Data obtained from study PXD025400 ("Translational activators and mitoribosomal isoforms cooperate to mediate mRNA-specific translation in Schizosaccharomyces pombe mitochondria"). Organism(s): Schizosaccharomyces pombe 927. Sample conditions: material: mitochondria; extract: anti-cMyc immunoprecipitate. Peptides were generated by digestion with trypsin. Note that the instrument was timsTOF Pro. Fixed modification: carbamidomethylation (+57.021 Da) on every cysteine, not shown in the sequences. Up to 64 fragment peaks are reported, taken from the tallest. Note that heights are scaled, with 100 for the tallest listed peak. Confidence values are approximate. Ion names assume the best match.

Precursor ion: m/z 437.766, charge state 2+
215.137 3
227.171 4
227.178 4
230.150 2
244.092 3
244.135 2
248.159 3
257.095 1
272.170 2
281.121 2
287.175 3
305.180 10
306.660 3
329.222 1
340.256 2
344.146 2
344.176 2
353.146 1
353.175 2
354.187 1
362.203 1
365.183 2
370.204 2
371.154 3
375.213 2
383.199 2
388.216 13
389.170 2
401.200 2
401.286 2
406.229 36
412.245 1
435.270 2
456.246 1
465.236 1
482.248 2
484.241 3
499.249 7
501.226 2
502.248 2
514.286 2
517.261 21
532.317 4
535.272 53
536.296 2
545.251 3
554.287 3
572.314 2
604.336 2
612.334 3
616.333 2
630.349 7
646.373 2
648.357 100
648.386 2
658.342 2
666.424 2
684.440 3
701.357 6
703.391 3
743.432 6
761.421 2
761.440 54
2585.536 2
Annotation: 648.36 [y6]; 761.44 [y7]; 535.27 [y5]; 406.23 [y4]; 517.26 [y5-H2O]; 388.22 [y4-H2O]; 305.18 [y3]; 630.35 [y6-H2O]; 743.43 [y7-H2O]; 227.18 [b2]; 287.18 [y3-H2O]; 248.16 [y2]; 230.15 [y2-H2O]; 389.17 [int. ETGT]; 401.20 [int. IETG]; 340.26 [b3]
Peptide candidates:
1) ILIETGTK 99%
Theoretical neutral mass: 873.5171 Da; Matched intensity: 74%; Bonds covered: 6 of 7; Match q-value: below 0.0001; Observed mass: 873.517 Da